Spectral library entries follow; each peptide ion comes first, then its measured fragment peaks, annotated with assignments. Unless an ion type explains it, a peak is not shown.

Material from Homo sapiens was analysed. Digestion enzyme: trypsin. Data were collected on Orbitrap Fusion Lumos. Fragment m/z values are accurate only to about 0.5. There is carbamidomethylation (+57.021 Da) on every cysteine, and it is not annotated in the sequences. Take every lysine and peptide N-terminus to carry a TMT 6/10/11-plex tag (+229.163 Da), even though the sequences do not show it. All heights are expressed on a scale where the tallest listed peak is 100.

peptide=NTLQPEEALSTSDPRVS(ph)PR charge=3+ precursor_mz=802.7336
1615.70, 31 <b13>
1597.73, 3 <b13-H2O>
1112.67, 4 <b8>
1041.34, 4 <b7>
1019.48, 73 <b17-H3PO4++>
984.87, 19 <b16++>
935.26, 6 <b15++>
792.44, 3 <y6 isotope>
791.33, 15 <y6>
693.52, 6 <y6-H3PO4>
687.50, 6 <b4 isotope>
686.49, 24 <b4>
558.32, 2 <b3>
440.27, 6 <y4-H3PO4>
439.16, 5 <y3>
427.16, 4 <b2-H2O>
423.16, 4 <y3-NH3 isotope>
422.26, 15 <y3-NH3>
396.35, 37 <y6++>
347.37, 100 <y6-H3PO4++>
341.23, 3 <y3-H3PO4>
272.17, 22 <y2>
254.23, 3 <y2-H2O>
P(correct): 0.99

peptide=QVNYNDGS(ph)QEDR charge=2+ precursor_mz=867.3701
1461.71, 19 <b11-H3PO4>
1278.51, 12 <y11-H3PO4>
1217.50, 3 <b9-H3PO4>
1179.56, 10 <y10-H3PO4>
1089.60, 11 <b8-H3PO4>
1065.35, 5 <y9-H3PO4>
1020.54, 4 <b7>
964.65, 4 <b6 isotope>
963.52, 99 <b6>
946.47, 5 <b6-NH3>
902.32, 4 <y8-H3PO4>
858.64, 20 <p-H2O++>
848.41, 17 <b5>
788.45, 7 <y7-H3PO4>
771.31, 9 <y6>
734.44, 8 <b4>
673.41, 100 <y6-H3PO4>
571.40, 9 <b3>
547.28, 8 <y4>
457.36, 8 <b2>
358.23, 11 <b1>
330.18, 3 <a1>
290.20, 6 <y2>
P(correct): 0.99